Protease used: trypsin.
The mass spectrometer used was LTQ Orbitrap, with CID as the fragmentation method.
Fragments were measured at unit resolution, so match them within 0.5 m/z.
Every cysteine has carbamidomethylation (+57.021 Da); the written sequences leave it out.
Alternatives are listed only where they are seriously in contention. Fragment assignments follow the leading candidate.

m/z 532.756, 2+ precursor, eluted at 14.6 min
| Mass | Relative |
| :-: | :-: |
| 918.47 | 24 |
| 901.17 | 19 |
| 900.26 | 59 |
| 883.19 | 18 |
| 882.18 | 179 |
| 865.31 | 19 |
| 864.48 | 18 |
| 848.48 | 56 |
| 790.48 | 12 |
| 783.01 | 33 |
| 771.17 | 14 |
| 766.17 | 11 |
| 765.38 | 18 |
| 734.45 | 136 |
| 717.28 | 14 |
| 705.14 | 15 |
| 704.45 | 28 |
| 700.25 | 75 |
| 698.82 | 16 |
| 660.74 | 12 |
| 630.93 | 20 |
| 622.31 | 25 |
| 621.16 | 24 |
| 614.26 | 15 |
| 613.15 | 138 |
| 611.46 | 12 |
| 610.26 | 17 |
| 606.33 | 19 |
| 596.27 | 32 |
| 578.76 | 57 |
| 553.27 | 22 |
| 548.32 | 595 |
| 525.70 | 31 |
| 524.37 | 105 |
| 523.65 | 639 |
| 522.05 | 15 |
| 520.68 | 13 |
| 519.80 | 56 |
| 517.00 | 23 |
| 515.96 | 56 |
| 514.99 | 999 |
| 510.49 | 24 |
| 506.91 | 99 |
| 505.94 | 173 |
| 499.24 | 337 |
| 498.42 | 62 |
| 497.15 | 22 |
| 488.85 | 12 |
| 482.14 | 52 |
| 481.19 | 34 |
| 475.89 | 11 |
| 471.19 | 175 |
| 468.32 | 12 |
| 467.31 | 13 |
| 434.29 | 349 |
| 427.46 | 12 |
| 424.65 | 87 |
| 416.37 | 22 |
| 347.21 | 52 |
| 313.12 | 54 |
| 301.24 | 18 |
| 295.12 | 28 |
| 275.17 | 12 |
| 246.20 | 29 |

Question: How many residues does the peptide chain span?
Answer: It has 9 residues.

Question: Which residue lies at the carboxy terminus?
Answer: It is lysine (K).

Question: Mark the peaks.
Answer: y2 (246.20), y3 (347.21), y4 (434.29), y5 (548.32), y6 (734.45), y7 (848.48), y7^2 (424.65), b3-H2O (313.12), b4-H2O (499.24), b5-H2O (613.15), b6-H2O (700.25), p-H2O^2 (523.65)

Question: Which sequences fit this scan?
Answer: ESNWNSTVK [very high]

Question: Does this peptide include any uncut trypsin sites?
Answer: None present.

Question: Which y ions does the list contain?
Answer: y2, y3, y4, y5, y6 and y7.

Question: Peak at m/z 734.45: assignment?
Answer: m/z 734.45 is labelled y6, which refers to the last 6 residues (WNSTVK), charge 1+.